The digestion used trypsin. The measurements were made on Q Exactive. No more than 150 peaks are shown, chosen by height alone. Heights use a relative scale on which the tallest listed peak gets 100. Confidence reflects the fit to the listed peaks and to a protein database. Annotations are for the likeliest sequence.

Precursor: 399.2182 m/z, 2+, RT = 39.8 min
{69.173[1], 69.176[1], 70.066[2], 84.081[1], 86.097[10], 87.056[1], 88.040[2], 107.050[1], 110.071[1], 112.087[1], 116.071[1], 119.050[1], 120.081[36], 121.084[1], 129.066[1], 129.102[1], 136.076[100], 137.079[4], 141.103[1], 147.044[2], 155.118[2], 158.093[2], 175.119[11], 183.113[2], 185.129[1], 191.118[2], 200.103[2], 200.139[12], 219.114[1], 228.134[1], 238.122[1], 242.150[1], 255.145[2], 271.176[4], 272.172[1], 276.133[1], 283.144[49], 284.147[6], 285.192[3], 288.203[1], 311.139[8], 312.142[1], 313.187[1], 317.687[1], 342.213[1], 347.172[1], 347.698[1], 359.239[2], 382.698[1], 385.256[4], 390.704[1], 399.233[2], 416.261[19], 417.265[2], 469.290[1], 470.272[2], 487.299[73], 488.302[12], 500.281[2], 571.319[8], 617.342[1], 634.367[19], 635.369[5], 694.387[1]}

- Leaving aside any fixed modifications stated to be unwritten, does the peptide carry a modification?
  The answer is no.

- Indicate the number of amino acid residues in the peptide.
  Residues: 7.

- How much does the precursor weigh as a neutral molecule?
  The calculation (m/z − 1.00728) × 2 returns 796.422 Da.

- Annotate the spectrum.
  y1 (175.119); y2 (288.203); y3 (359.239); y4 (416.261); y5 (487.299); y6 (634.367); y6²⁺ (317.687); b2 (311.139); y1-NH3 (158.093); y2-NH3 (271.176); y3-NH3 (342.213); y5-NH3 (470.272); y6-NH3 (617.342); a2 (283.144); p-NH3²⁺ (390.704); int AG (129.066); int AI (185.129); int FA-CO (191.118); int AGA (200.103); int FA (219.114); int GAI (242.150); int FAG (276.133); int AGAI (313.187); int FAGA (347.172); L/I immonium (86.097); R-NH3 immonium (112.087); F immonium (120.081); Y immonium (136.076); F immonium 13C (121.084); Y immonium 13C (137.079); a2 13C (284.147); b2 13C (312.142); y4 13C (417.265); y5 13C (488.302); y6 13C (635.369)

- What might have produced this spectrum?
  YFAGAIR 99%

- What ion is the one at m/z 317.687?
  That's y6²⁺ at m/z 317.687, in other words the last 6 residues (FAGAIR), charge 2+.

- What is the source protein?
  Aldehyde dehydrogenase (F7D13_06010, A0ABX6EFS4, Methylocystis rosea), residues 126 to 132; the same sequence is also encoded elsewhere (other genes: 1).

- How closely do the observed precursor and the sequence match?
  That is an error of -1.7 ppm, since the calculated m/z is 399.2189.